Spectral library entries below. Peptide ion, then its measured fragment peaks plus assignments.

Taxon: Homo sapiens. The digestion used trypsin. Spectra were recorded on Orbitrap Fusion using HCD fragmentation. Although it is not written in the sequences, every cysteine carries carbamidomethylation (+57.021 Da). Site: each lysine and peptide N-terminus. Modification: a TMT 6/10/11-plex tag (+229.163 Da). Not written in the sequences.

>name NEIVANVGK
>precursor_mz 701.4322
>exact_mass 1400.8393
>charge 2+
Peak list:
{"mz": 110.071, "int": 0.49}
{"mz": 136.075, "int": 0.09}
{"mz": 146.092, "int": 0.05}
{"mz": 173.451, "int": 0.07}
{"mz": 173.461, "int": 0.33}
{"mz": 175.119, "int": 0.10}
{"mz": 188.159, "int": 0.05}
{"mz": 193.108, "int": 0.08}
{"mz": 211.119, "int": 0.11}
{"mz": 230.170, "int": 0.73} (cleaved tag)
{"mz": 239.114, "int": 0.18}
{"mz": 240.098, "int": 0.10}
{"mz": 248.181, "int": 1.00}
{"mz": 257.124, "int": 0.05}
{"mz": 269.106, "int": 0.08}
{"mz": 301.244, "int": 0.05}
{"mz": 315.259, "int": 0.07}
{"mz": 329.239, "int": 0.08}
{"mz": 340.162, "int": 0.05}
{"mz": 343.254, "int": 0.13}
{"mz": 344.213, "int": 0.07} (b1)
{"mz": 360.160, "int": 0.05}
{"mz": 376.276, "int": 0.37} (y1)
{"mz": 388.224, "int": 0.19}
{"mz": 433.297, "int": 0.20} (y2)
{"mz": 445.263, "int": 0.05} (a2)
{"mz": 450.209, "int": 0.11}
{"mz": 451.297, "int": 0.05}
{"mz": 456.338, "int": 0.17}
{"mz": 465.295, "int": 0.19}
{"mz": 473.255, "int": 0.24} (b2)
{"mz": 473.330, "int": 0.10}
{"mz": 478.203, "int": 0.13}
{"mz": 507.840, "int": 0.08}
{"mz": 521.838, "int": 0.10}
{"mz": 528.268, "int": 0.12}
{"mz": 532.366, "int": 0.51} (y3)
{"mz": 571.871, "int": 0.05}
{"mz": 582.288, "int": 0.05}
{"mz": 585.866, "int": 0.15}
{"mz": 586.341, "int": 0.11} (b3)
{"mz": 586.376, "int": 0.06}
{"mz": 624.821, "int": 0.15}
{"mz": 642.299, "int": 0.05}
{"mz": 642.887, "int": 0.33}
{"mz": 646.408, "int": 0.08} (y4)
{"mz": 647.393, "int": 0.43}
{"mz": 664.413, "int": 0.08}
{"mz": 672.374, "int": 0.11}
{"mz": 678.407, "int": 0.23}
{"mz": 678.908, "int": 0.25}
{"mz": 682.336, "int": 0.08}
{"mz": 685.413, "int": 0.13} (b4)
{"mz": 686.408, "int": 0.06}
{"mz": 689.665, "int": 0.05}
{"mz": 692.422, "int": 0.06} (precursor-H2O++)
{"mz": 692.916, "int": 0.25} (precursor-NH3++)
{"mz": 695.417, "int": 0.08}
{"mz": 695.755, "int": 0.14}
{"mz": 696.005, "int": 0.11}
{"mz": 717.445, "int": 0.16} (y5)
{"mz": 727.941, "int": 0.09}
{"mz": 738.878, "int": 0.15}
{"mz": 746.459, "int": 0.15}
{"mz": 756.443, "int": 0.12} (b5)
{"mz": 775.439, "int": 0.14}
{"mz": 785.455, "int": 0.16}
{"mz": 800.391, "int": 0.06}
{"mz": 804.398, "int": 0.20}
{"mz": 816.516, "int": 0.17} (y6)
{"mz": 817.507, "int": 0.09}
{"mz": 828.516, "int": 0.05}
{"mz": 837.359, "int": 0.06}
{"mz": 870.490, "int": 0.13} (b6)
{"mz": 873.434, "int": 0.06}
{"mz": 873.931, "int": 0.08}
{"mz": 881.782, "int": 0.11}
{"mz": 882.117, "int": 0.12}
{"mz": 882.446, "int": 0.08}
{"mz": 890.475, "int": 0.06}
{"mz": 902.399, "int": 0.05}
{"mz": 929.596, "int": 0.15} (y7)
{"mz": 945.519, "int": 0.27}
{"mz": 965.067, "int": 0.06}
{"mz": 969.562, "int": 0.10} (b7)
{"mz": 972.069, "int": 0.05}
{"mz": 972.574, "int": 0.19}
{"mz": 1001.466, "int": 0.07}
{"mz": 1057.440, "int": 0.05}
{"mz": 1058.623, "int": 0.10}
{"mz": 1059.610, "int": 0.09}
{"mz": 1150.574, "int": 0.06}
{"mz": 1171.696, "int": 0.07}
{"mz": 1172.681, "int": 0.10}
{"mz": 1229.583, "int": 0.07}
{"mz": 1242.725, "int": 0.06}
{"mz": 1243.724, "int": 0.29}
{"mz": 1244.723, "int": 0.48}
{"mz": 1356.807, "int": 0.05}
{"mz": 1360.618, "int": 0.05}
Est. probability: 90%